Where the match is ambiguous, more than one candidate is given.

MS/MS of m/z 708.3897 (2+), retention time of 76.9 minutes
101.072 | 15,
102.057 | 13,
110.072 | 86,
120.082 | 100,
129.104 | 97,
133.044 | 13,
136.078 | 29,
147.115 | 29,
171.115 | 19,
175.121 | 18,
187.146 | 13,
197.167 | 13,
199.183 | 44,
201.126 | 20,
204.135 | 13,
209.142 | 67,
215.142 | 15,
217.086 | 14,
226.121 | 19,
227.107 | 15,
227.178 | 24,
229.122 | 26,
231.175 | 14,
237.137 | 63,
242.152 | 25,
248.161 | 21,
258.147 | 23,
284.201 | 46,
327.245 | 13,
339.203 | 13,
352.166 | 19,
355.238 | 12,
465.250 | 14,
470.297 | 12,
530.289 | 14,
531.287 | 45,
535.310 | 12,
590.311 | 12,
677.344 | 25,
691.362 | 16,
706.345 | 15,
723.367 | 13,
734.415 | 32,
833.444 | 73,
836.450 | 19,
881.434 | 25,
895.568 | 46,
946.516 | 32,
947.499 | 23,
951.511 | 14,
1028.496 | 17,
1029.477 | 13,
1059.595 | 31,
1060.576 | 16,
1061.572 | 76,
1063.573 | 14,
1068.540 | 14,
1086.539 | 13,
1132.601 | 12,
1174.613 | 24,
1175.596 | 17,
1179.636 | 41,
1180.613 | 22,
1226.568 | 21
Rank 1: HVDISLTDFIQK
How sure: very strong
Modified residues: none
Calculated mass: 1414.7456 Da
Precursor mass error: +13.6 ppm
Explained intensity: 36%
Bonds covered: 6 of 11
Taxon: Homo sapiens
Neutral mass: 1414.765 Da
Fragment assignments:
101.072 | 15 imm Q,
102.057 | 13 ?,
110.072 | 86 imm H,
120.082 | 100 imm F,
129.104 | 97 y1-H2O,
133.044 | 13 ?,
136.078 | 29 ?,
147.115 | 29 y1,
171.115 | 19 ?,
175.121 | 18 ?,
187.146 | 13 ?,
197.167 | 13 ?,
199.183 | 44 ?,
201.126 | 20 ?,
204.135 | 13 ?,
209.142 | 67 a2,
215.142 | 15 ?,
217.086 | 14 ?,
226.121 | 19 ?,
227.107 | 15 ?,
227.178 | 24 ?,
229.122 | 26 ?,
231.175 | 14 ?,
237.137 | 63 b2,
242.152 | 25 ?,
248.161 | 21 ?,
258.147 | 23 y2-NH3,
284.201 | 46 ?,
327.245 | 13 ?,
339.203 | 13 ?,
352.166 | 19 b3,
355.238 | 12 ?,
465.250 | 14 b4,
470.297 | 12 ?,
530.289 | 14 ?,
531.287 | 45 ?,
535.310 | 12 ?,
590.311 | 12 y10^2,
677.344 | 25 ?,
691.362 | 16 ?,
706.345 | 15 ?,
723.367 | 13 ?,
734.415 | 32 ?,
833.444 | 73 ?,
836.450 | 19 ?,
881.434 | 25 b8,
895.568 | 46 ?,
946.516 | 32 ?,
947.499 | 23 ?,
951.511 | 14 y8,
1028.496 | 17 b9,
1029.477 | 13 ?,
1059.595 | 31 ?,
1060.576 | 16 ?,
1061.572 | 76 ?,
1063.573 | 14 ?,
1068.540 | 14 ?,
1086.539 | 13 ?,
1132.601 | 12 ?,
1174.613 | 24 ?,
1175.596 | 17 ?,
1179.636 | 41 y10,
1180.613 | 22 ?,
1226.568 | 21 ?

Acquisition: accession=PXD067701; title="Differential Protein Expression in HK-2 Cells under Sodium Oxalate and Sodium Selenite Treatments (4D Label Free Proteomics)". The sample analysed here came from Homo sapiens. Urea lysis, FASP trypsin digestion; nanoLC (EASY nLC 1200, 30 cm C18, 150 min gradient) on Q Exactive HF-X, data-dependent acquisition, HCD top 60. Sample details: strain: HK-2; material: cells. The peptides come from proteins digested with trypsin. Fragmentation by HCD.